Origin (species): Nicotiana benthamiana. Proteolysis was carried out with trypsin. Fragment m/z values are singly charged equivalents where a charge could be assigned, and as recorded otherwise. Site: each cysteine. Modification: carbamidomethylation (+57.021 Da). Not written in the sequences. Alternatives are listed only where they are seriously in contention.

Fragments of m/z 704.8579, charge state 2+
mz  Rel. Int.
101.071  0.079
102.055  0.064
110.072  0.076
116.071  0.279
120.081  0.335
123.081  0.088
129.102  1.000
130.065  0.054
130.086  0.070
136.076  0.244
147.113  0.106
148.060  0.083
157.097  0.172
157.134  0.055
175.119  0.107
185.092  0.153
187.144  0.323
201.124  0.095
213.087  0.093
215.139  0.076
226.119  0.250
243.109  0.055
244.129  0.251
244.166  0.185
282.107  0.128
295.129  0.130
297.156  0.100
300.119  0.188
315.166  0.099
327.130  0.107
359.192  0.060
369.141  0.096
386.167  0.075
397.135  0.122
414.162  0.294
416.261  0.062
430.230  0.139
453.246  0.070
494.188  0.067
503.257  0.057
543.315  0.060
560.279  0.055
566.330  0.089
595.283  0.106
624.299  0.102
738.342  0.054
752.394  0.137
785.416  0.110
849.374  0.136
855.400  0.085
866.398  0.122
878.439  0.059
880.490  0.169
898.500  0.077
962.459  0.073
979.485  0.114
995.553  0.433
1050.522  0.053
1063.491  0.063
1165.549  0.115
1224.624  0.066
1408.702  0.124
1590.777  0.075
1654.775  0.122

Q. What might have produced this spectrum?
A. SPDNPLNQIADKP (strong)

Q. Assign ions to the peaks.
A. imm. Q = 101.071 | y1 = 116.071 | a2 = 157.097 | b2 = 185.092 | y2 = 244.166 | b3-H2O = 282.107 | b3 = 300.119 | ADK internal = 315.166 | PDN internal = 327.130 | y3 = 359.192 | a4 = 386.167 | b4-NH3 = 397.135 | b4 = 414.162 | y4 = 430.230 | PLNQ internal = 453.246 | b5-NH3 = 494.188 | y5 = 543.315 | PLNQI internal = 566.330 | b6 = 624.299 | b7 = 738.342 | y7 = 785.416 | b8-NH3 = 849.374 | b8 = 866.398 | y8-H2O = 880.490 | y8 = 898.500 | b9-NH3 = 962.459 | b9 = 979.485 | y9 = 995.553 | b10 = 1050.522 | b11 = 1165.549 | y11 = 1224.624 | precursor = 1408.702

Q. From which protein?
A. Coiled-coil domain-containing protein 124-like (LOC104216434, A0A1U7VS78, Nicotiana sylvestris), residues 219 to 231 (not unique: other genes encoding it, 1).